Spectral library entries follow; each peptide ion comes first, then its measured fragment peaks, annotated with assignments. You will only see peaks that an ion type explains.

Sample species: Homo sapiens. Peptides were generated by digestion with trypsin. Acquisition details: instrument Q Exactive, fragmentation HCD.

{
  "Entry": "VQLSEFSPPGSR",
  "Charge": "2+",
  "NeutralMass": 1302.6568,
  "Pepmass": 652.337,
  "mz_values": [1076.538,963.453,747.374,600.310,513.280,228.134,211.107,200.139,175.119,158.092,120.081,102.055,101.071],
  "intensity_values": [49,54,32,23,39,100,25,19,61,16,97,36,44],
  "assignment": ["y(10)","y(9)","y(7)","y(6)","y(5)","b(2)","b(2)-NH3","a(2)","y(1)","y(1)-NH3","immonium F","immonium E","immonium Q"]
}
P(correct): 99%